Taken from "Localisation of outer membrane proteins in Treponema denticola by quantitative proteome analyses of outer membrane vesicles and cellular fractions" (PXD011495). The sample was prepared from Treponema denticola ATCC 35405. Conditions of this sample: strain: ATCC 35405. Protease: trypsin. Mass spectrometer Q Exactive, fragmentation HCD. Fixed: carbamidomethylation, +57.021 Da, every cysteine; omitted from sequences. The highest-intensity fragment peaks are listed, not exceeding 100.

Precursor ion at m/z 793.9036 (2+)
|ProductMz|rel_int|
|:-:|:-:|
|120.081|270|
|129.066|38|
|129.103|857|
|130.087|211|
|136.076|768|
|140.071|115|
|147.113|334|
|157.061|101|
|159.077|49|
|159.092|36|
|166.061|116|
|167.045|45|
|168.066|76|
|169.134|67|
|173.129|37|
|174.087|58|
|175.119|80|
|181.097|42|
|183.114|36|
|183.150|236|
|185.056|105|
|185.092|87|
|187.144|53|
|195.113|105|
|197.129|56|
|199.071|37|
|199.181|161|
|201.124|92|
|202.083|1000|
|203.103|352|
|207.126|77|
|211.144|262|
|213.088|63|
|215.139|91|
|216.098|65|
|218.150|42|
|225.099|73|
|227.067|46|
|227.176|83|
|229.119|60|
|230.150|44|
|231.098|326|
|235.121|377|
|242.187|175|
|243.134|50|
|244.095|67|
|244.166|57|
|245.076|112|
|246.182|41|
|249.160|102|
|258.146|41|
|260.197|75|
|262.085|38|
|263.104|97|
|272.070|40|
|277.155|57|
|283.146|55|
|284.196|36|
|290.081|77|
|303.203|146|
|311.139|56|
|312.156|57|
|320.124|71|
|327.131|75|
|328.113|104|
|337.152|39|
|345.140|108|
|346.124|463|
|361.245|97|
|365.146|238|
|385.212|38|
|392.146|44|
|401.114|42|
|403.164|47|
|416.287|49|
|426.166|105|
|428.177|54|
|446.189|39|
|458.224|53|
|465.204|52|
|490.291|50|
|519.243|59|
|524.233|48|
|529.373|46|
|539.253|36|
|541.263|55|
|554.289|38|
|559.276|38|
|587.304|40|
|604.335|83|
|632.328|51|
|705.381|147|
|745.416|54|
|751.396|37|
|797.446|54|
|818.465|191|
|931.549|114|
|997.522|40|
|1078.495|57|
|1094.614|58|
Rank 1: TEDFYILTNETLK
Confidence: 99%
Next best: none found
Mods: none
Monoisotopic mass: 1585.7876 Da
Precursor mass error: +3.2 ppm
Matched intensity: 45%
Cleavages seen: 11 of 12
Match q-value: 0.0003
Source protein: Permease, GntP family (TDE_0207, Q73R84)
Observed mass: 1585.793 Da
Order not fixed by the main ion series: T1-E2
Assigned peaks:
120.081 → immonium F
129.103 → y1-H2O
130.087 → y1-NH3
136.076 → immonium Y
147.113 → y1
203.103 → a2
213.088 → b2-H2O
231.098 → b2
242.187 → y2-H2O
260.197 → y2
327.131 → internal TNE-H2O
328.113 → b3-H2O
345.140 → internal TNE
346.124 → b3
361.245 → y3
392.146 → internal EDF
426.166 → internal DFY
446.189 → internal TNET
458.224 → internal LTNE
490.291 → y4
539.253 → internal DFYI
587.304 → y5-NH3
604.335 → y5
705.381 → y6
818.465 → y7
931.549 → y8
1094.614 → y9